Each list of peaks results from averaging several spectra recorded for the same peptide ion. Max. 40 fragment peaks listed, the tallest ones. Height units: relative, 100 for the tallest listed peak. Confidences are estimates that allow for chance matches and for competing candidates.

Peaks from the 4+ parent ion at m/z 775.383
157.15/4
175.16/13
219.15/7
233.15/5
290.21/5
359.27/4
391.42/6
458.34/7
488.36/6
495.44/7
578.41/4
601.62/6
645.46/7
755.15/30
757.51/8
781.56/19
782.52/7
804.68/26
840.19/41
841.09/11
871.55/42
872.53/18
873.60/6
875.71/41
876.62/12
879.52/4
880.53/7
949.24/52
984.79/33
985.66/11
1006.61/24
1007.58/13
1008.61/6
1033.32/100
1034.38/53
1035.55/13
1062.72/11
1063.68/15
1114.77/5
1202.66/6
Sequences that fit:
* FARPGDLNYPAFAAVFSSYQDSVTYRR: high
Molecular formula: C142H204N38O41
Calculated monoisotopic mass: 3097.5046 Da
Backbone bonds with an ion: 12 of 26
Order not fixed by the main ion series: F1-A2, R3-L7, F16-D21, S22-R26
Assigned peaks: y1 +R = 175.16, y6 = 781.56, y6++ = 391.42, y12++ = 755.15, y13++ +V = 804.68, y14++ +A = 840.19, y15++ +A = 875.71, y16++ +F = 949.24, y17++ +A = 984.79, y18++ +P = 1033.32, b2 +FA = 219.15, b7 = 757.51, b8 +N = 871.55, b11 +YPA = 1202.66, y1-H2O = 157.15, y4-NH3 = 578.41, y7-NH3 = 879.52, y8-H2O or a9 = 1006.61, y6 isotope = 782.52, b8 isotope = 872.53

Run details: The sample material stems from Zea mays. The method of fragmentation was HCD. Fragment masses are of low resolution, good to about 0.5 m/z.